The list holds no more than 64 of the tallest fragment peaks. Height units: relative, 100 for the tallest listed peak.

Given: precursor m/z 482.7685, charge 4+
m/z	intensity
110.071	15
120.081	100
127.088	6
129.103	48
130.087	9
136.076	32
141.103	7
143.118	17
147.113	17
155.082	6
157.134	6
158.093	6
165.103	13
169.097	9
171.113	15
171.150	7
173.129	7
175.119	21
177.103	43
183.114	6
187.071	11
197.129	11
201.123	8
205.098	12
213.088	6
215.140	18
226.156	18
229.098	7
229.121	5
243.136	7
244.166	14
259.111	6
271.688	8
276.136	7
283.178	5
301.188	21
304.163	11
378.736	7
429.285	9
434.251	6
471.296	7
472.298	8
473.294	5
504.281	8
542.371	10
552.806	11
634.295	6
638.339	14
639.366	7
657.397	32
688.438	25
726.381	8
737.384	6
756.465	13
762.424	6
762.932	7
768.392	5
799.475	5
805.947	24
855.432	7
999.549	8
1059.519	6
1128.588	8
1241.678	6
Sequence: IGFSGPKLEGGEVDLKGPK
Probability correct: 99%
Monoisotopic mass: 1927.0415 Da
Intensity explained: 49%
Cleavages seen: 13 of 18
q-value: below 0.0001
Protein: Neuroblast differentiation-associated protein AHNAK (AHNAK, Q09666)
Taxon: Homo sapiens
Precursor neutral mass: 1927.045 Da
Annotated peaks:
mz,ion
147.113,y1
244.166,y2
301.188,y3
429.285,y4
542.371,y5
271.688,y5^2
657.397,y6
756.465,y7
378.736,y7^2
999.549,y10
1128.588,y11
1241.678,y12
762.424,y15^2
805.947,y16^2
171.113,b2
129.103,y1-H2O
130.087,y1-NH3
226.156,y2-H2O
283.178,y3-H2O
434.251,y8-H2O^2
143.118,a2
120.081,imm(F)
762.932,y15^2 13C

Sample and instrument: The sample derives from Homo sapiens. Digestion: trypsin. Which instrument? Q Exactive HF.